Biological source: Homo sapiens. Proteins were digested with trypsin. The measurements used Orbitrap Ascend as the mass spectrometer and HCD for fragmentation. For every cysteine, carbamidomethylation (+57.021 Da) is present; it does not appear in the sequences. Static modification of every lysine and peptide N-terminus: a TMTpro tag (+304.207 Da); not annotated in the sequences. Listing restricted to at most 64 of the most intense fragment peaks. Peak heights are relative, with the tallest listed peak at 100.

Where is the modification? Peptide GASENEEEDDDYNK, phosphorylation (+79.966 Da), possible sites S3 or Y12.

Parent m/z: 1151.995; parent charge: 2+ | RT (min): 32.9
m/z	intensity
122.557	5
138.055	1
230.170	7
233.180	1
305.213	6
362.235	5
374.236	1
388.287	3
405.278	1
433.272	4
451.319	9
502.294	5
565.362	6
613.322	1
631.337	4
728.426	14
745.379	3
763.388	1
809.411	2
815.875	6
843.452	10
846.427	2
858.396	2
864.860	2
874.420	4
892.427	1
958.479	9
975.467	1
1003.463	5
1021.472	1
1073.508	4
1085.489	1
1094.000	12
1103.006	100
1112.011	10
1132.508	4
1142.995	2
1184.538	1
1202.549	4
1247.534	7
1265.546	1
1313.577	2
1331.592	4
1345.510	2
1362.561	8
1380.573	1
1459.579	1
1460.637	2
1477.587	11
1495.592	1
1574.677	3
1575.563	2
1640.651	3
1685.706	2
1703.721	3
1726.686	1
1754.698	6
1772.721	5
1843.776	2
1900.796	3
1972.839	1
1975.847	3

Judged by y3 at 728.426, y4 at 843.452 and y5 at 958.479, the fit is to S3 and not to Y12. Modification site S3, peptide GAS[Phospho]ENEEEDDDYNK.

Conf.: confident
Ion assignments:
| m/z | ion |
|---|---|
| 305.21 | intact tag |
| 362.24 | b1 |
| 405.28 | a2 |
| 433.27 | b2 |
| 451.32 | y1 |
| 502.29 | b3-H3PO4 |
| 565.36 | y2 |
| 631.34 | b4-H3PO4 |
| 728.43 | y3 |
| 745.38 | b5-H3PO4 |
| 843.45 | y4 |
| 874.42 | b6-H3PO4 |
| 958.48 | y5 |
| 1003.46 | b7-H3PO4 |
| 1073.51 | y6 |
| 1103.01 | precursor-H3PO4^2 |
| 1132.51 | b8-H3PO4 |
| 1143.00 | precursor-H2O^2 |
| 1184.54 | y7-H2O |
| 1202.55 | y7 |
| 1247.53 | b9-H3PO4 |
| 1313.58 | y8-H2O |
| 1331.59 | y8 |
| 1345.51 | b9 |
| 1362.56 | b10-H3PO4 |
| 1460.64 | y9 |
| 1477.59 | b11-H3PO4 |
| 1574.68 | y10 |
| 1575.56 | b11 |
| 1640.65 | b12-H3PO4 |
| 1685.71 | y11-H2O |
| 1703.72 | y11 |
| 1754.70 | b13-H3PO4 |
| 1843.78 | y13-H3PO4 |